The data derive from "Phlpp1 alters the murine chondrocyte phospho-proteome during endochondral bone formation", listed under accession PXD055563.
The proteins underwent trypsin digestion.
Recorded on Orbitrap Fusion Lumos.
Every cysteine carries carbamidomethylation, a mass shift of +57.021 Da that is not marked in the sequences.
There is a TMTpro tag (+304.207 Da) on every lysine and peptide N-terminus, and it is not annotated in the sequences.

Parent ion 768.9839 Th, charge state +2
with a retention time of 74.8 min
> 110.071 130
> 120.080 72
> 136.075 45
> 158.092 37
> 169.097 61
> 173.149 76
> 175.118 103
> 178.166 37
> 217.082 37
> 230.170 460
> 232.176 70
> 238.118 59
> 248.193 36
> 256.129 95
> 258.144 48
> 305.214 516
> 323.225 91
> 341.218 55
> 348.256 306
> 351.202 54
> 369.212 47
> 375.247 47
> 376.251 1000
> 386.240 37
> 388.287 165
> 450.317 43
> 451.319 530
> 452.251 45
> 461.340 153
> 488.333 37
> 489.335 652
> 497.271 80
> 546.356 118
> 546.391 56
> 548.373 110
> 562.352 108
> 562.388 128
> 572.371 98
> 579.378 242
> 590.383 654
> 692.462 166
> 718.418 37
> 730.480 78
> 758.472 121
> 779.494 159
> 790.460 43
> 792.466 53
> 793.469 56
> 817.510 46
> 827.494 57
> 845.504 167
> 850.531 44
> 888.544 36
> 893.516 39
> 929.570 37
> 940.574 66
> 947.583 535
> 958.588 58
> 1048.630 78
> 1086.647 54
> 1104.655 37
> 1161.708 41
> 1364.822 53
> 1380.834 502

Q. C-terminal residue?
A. Lysine (K).

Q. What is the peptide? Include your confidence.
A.
1. ALTPASLQK (0.99)

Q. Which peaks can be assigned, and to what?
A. 169.097 (int. PA), 238.118 (int. PAS-H2O), 256.129 (int. PAS), 305.214 (cleaved tag), 348.256 (a1), 369.212 (int. PASL), 376.251 (b1), 451.319 (y1), 461.340 (a2), 489.335 (b2), 497.271 (int. PASLQ), 562.352 (y2-NH3), 562.388 (a3), 572.371 (b3-H2O), 579.378 (y2), 590.383 (b3), 692.462 (y3), 730.480 (a5), 758.472 (b5), 779.494 (y4), 817.510 (a6), 827.494 (b6-H2O), 845.504 (b6), 850.531 (y5), 929.570 (y6-H2O), 940.574 (b7-H2O), 947.583 (y6), 958.588 (b7), 1048.630 (y7), 1086.647 (b8), 1161.708 (y8)

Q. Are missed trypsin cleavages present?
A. No site was missed.